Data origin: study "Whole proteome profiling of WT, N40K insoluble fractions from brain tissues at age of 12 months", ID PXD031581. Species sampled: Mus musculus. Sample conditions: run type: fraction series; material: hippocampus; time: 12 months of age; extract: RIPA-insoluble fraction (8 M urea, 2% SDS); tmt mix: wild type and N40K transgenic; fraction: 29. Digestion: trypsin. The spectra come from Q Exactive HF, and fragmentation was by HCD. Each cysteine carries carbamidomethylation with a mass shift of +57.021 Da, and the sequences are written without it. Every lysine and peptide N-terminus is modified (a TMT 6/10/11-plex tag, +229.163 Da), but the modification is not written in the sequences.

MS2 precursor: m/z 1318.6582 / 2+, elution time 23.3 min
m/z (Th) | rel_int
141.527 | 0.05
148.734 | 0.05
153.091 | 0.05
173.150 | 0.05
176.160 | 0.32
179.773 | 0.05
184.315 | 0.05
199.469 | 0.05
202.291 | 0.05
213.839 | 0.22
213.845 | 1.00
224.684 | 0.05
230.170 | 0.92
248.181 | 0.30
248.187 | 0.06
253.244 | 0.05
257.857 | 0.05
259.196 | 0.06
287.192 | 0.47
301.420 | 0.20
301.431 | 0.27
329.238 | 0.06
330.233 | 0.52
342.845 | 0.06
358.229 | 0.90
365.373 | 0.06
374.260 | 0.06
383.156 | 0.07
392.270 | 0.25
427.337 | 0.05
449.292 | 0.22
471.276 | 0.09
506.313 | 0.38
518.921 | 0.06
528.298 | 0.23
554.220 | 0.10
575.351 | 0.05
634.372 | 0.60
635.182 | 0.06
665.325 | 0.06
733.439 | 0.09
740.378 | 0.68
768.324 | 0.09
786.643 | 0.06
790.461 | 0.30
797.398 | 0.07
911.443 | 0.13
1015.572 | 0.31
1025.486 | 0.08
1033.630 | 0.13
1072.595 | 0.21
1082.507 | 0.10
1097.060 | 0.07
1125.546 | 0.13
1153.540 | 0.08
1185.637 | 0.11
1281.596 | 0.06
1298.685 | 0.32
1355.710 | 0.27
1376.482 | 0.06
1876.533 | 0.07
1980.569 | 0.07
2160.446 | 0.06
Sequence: none found
Measured neutral mass: 2635.302 Da